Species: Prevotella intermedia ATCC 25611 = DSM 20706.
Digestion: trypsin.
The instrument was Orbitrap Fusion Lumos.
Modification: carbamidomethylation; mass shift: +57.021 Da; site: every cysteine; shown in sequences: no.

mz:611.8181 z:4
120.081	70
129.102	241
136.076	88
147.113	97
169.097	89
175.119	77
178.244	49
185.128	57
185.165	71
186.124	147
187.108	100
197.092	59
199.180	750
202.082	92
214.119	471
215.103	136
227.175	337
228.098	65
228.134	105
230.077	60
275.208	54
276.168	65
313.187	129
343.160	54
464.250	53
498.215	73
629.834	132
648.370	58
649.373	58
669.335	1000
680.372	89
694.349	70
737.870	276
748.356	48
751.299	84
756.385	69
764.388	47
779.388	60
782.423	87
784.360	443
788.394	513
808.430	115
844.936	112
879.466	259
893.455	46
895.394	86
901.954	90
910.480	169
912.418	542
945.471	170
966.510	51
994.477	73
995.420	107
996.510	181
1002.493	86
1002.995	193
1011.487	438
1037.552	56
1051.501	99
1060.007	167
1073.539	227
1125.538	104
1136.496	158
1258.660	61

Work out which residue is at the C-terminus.
Lysine, K.

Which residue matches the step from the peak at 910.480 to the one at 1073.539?
The match is tyrosine (Y): gap 163.059, residue mass 163.063.

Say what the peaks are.
147.113 y1
275.208 y2
669.335 y5
782.423 y6
910.480 y8
1073.539 y9
1258.660 y11
629.834 y11^2
694.349 y12^2
737.870 y13^2
788.394 y14^2
844.936 y15^2
901.954 y16^2
945.471 y17^2
1002.493 y18^2
1060.007 y19^2
227.175 b2
756.385 b7
129.102 y1-H2O
893.455 y8-NH3
779.388 y14-H2O^2
1051.501 y19-NH3^2
1002.995 b19-H2O^2
199.180 a2
185.128 internal AI
186.124 internal GK
187.108 internal VD-CO
202.082 internal NS
215.103 internal VD
228.134 internal NI
230.077 internal DN
276.168 internal FK
120.081 immonium F
136.076 immonium Y

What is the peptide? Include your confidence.
LIVDNSNITSEGKYGAICSFKK
Confidence: very high
Could also be: none in contention
Probably co-isolated: VNVQDPYSFR, 2+, precursor 612.80. Ions: y1 175.119, b2 214.119, b3 313.187, y6 784.360, y7 912.418, y8 1011.487, y9 1125.538